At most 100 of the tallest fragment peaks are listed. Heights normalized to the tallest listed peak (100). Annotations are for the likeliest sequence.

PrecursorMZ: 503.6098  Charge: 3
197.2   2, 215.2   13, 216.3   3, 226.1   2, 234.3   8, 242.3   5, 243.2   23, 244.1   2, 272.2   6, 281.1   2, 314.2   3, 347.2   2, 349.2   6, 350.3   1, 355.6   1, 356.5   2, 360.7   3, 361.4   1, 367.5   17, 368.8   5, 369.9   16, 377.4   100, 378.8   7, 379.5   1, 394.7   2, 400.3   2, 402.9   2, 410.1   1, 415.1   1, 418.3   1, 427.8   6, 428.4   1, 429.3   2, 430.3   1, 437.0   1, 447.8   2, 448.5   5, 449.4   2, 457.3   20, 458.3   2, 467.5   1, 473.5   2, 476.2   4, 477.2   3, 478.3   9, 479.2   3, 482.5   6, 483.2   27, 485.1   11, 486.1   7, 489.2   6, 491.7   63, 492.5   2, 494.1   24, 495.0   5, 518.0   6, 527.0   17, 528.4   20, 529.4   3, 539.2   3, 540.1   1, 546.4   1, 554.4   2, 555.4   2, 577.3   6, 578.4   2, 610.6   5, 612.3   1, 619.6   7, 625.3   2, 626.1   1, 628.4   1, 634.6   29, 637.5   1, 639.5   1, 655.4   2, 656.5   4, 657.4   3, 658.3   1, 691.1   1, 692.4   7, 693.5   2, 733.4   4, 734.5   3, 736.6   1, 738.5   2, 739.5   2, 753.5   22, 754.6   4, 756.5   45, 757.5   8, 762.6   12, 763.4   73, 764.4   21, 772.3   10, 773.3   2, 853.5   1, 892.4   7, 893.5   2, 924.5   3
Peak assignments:
m/z 242.3: b(2)
m/z 272.2: y(2)
m/z 369.9: b(7)-H2O 2+
m/z 377.4: y(7) 2+
m/z 378.8: b(7) 2+
m/z 400.3: y(3)
m/z 457.3: y(4)
m/z 458.3: y(4) isotope
m/z 478.3: y(9) 2+
m/z 491.7: b(9) 2+
m/z 527.0: b(10) 2+
m/z 528.4: y(5)
m/z 529.4: y(5) isotope
m/z 554.4: b(5)
m/z 619.6: b(12) 2+
m/z 634.6: y(12) 2+
m/z 655.4: b(6)
m/z 656.5: y(6)
m/z 753.5: y(7)
m/z 754.6: y(7) isotope
m/z 756.5: b(7)
m/z 757.5: b(7) isotope
First choice: KLPSQTTPQAGQPR
P(correct): 99%
Runners-up: n/a
Modified residues: none; Molecular formula: C64H109N21O21; Calculated monoisotopic mass: 1507.8107 Da; Error: -2.1 ppm; Share of listed intensity explained: 49%; Bond coverage: 9 of 13; Residues whose order the peaks leave open: K1-L2, P3-Q5, P13-R14

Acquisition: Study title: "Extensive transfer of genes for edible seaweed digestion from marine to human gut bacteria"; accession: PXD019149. The sample was prepared from Bacteroides thetaiotaomicron. Recorded for this sample: strain: 3731. Digestion of the proteins employed trypsin. Tandem mass spectra were obtained on LTQ Orbitrap Classic. Fragment m/z values are accurate only to about 0.5.